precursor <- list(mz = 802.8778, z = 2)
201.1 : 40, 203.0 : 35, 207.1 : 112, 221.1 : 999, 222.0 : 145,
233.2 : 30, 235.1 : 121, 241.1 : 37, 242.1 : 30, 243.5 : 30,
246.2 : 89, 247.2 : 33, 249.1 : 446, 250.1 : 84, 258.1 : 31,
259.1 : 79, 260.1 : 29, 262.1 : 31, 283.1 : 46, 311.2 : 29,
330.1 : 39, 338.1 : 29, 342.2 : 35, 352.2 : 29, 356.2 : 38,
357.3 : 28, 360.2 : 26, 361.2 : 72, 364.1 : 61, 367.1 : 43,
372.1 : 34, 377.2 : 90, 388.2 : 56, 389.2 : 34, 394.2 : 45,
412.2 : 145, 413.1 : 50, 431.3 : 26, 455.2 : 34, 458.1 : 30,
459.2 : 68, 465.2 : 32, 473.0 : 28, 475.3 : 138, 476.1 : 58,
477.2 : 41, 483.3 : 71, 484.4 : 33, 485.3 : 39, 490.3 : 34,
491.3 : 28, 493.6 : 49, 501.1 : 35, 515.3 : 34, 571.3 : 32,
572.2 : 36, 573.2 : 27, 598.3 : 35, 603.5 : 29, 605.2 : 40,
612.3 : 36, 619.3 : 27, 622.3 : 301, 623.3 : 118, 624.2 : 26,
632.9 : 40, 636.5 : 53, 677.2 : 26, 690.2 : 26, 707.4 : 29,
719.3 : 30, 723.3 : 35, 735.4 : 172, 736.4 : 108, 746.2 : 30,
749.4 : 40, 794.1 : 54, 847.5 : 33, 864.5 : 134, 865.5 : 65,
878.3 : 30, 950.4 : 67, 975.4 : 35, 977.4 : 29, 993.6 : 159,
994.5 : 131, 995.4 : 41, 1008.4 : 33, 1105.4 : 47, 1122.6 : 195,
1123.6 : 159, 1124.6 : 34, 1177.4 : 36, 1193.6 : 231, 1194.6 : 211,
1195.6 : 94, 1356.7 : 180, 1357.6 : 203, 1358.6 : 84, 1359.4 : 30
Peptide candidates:
#1 TFYAEEEIFNDVK (confidence 0.99)
Modified residues: none
Chemical formula: C74H105N15O25
Share of listed intensity explained: 55%
Bonds covered: 10 of 12
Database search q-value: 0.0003
Order not fixed by the main ion series: T1-F2, V12-K13
Peak identities: 246.2 [y2], 361.2 [y3], 475.3 [y4], 622.3 [y5], 735.4 [y6], 864.5 [y7], 993.6 [y8], 1122.6 [y9], 1193.6 [y10], 1356.7 [y11], 249.1 [b2], 412.2 [b3], 483.3 [b4], 612.3 [b5], 847.5 [y7-NH3], 975.4 [y8-H2O], 394.2 [b3-H2O], 465.2 [b4-H2O], 723.3 [b6-H2O], 221.1 [a2], 455.2 [a4], 413.1 [b3+i], 476.1 [y4+i], 623.3 [y5+i], 865.5 [y7+i], 1123.6 [y9+i], 1194.6 [y10+i]

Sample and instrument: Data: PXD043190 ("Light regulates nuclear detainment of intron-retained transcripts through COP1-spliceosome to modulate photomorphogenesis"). Sample from Arabidopsis thaliana. Experimental condition: genotype: DCS5 overexpression (YFP tag); treatment: immunoprecipitation bait DCS5 (YFP tag). Proteins were cut into peptides with trypsin. MS/MS on Orbitrap Fusion, fragmentation by HCD. The fragment scans are low resolution (about ±0.5 m/z).